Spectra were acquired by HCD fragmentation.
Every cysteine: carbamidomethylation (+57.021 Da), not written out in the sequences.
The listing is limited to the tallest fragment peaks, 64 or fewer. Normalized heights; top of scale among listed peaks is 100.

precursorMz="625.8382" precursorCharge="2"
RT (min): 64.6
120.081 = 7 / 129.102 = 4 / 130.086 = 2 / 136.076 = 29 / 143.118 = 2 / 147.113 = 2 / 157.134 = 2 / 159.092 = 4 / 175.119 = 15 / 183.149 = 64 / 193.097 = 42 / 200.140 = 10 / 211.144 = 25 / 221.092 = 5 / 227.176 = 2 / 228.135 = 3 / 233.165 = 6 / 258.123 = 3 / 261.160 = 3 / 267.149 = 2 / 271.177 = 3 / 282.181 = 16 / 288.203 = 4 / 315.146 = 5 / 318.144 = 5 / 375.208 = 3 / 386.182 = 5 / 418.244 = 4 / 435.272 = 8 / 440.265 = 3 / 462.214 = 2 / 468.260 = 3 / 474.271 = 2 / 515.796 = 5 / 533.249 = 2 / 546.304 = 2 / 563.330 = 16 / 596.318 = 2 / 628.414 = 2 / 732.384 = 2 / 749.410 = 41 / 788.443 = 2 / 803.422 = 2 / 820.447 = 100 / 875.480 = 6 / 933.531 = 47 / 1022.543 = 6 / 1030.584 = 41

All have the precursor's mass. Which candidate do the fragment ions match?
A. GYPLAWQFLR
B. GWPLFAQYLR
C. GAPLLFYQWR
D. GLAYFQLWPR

A fits best. Count of matched b and y ions: 12 for A, 2 for B, 1 for C and 1 for D.

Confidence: 0.99
Identified fragments: immonium F (120.081) | immonium Y (136.076) | immonium W (159.092) | y1 (175.119) | int. PL-CO (183.149) | a2 (193.097) | int. PL (211.144) | b2 (221.092) | int. FL-CO (233.165) | int. AW (258.123) | int. FL (261.160) | y2-NH3 (271.177) | int. PLA (282.181) | y2 (288.203) | int. WQ (315.146) | b3 (318.144) | y5 2+ (375.208) | int. AWQ (386.182) | y3-NH3 (418.244) | y3 (435.272) | int. WQF (462.214) | int. PLAW (468.260) | y8 2+ (515.796) | int. AWQF (533.249) | y4-NH3 (546.304) | y4 (563.330) | int. PLAWQ (596.318) | y5-NH3 (732.384) | y5 (749.410) | y6-NH3 (803.422) | y6 (820.447) | y7 (933.531) | y8 (1030.584)